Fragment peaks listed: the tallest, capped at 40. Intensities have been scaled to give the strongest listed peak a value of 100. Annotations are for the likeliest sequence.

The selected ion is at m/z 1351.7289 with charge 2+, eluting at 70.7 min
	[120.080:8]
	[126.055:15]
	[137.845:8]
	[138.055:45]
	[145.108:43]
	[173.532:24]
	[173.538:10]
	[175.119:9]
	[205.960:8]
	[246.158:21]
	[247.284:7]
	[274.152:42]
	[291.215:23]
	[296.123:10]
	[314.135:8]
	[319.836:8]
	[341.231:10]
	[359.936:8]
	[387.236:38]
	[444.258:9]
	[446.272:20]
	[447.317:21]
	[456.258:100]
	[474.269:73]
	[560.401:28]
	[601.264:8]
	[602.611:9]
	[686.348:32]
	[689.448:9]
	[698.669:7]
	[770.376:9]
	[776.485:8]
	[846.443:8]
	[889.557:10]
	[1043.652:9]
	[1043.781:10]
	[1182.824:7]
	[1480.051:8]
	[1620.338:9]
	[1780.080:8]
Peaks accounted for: y1 +K[+144.1021] 291.215 | y2 +R 447.317 | y3 +L 560.401 | y4 +E 689.448 | y6 +IS 889.557 | b1 +[+144.1021]-E 274.152 | b2 +I 387.236 | b3 +S 474.269 | b5 +PD 686.348 | b3-H2O 456.258 | a1 246.158 | a3 446.272 | int. PDT-H2O 296.123 | int. PDT 314.135 | cleaved tag 145.108
Best match: [+144.1021]-EISPDTTLLDLQNNDISELRK[+144.1021], 0.99
Formula: C110[13C]6H196N30[15N]2O41 | Theoretical neutral mass: 2701.4378 Da | Mass error: +2.0 ppm | Intensity explained: 64% | Cleavages seen: 9 of 20 | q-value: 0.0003

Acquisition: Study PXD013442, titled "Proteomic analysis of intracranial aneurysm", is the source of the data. Origin (species): Homo sapiens. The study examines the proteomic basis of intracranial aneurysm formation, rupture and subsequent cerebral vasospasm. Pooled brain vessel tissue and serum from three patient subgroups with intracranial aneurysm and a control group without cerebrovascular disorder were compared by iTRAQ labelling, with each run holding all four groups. Conditions of this sample: material: brain vessel tissue; groups in itraq mix: control and three intracranial aneurysm subgroups (pooled). Digestion protease: trypsin. Instrument: LTQ Orbitrap, HCD.